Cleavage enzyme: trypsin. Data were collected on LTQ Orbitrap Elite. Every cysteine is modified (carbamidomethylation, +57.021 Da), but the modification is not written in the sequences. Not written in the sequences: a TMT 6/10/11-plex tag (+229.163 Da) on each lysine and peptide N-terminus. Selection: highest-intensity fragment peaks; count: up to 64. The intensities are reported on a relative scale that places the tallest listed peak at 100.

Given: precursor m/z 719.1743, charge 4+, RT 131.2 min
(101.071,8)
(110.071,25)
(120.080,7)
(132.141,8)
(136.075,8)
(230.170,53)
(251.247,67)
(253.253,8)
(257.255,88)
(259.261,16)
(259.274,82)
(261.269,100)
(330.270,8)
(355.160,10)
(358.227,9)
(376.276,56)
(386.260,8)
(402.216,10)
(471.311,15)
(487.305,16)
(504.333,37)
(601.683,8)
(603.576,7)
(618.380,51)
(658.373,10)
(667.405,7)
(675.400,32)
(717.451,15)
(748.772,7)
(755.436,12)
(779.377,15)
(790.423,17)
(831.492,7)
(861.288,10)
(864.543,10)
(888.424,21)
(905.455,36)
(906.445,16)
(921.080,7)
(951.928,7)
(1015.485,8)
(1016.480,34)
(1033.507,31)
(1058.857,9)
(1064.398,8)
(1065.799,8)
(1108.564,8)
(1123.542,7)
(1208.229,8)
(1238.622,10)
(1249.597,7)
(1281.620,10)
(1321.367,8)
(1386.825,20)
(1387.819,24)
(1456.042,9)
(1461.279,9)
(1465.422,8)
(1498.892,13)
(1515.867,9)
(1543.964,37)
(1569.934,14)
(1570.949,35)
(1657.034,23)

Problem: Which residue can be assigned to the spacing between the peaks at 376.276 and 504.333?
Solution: The gap is 128.057, which matches glutamine (Q), residue mass 128.059.

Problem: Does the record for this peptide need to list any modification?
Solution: None to report.

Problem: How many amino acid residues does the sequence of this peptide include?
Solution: A total of 17 residues.

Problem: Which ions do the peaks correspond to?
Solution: 376.276 = y1 | 230.170 = intact tag | 618.380 = y3 | 1543.964 = b7 | 504.333 = y2 | 905.455 = y6 | 1016.480 = y7-NH3 | 675.400 = y4 | 1033.507 = y7 | 1657.034 = b8 | 888.424 = y6-NH3 | 790.423 = y5 | 487.305 = y2-NH3 | 779.377 = y12-NH3²⁺ | 864.543 = b9²⁺ | 658.373 = y4-NH3 | 1015.485 = y7-H2O | 101.071 = imm(Q) | 921.080 = b10²⁺

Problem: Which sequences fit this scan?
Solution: IKKLEEDLAIQDDGNQK - 99%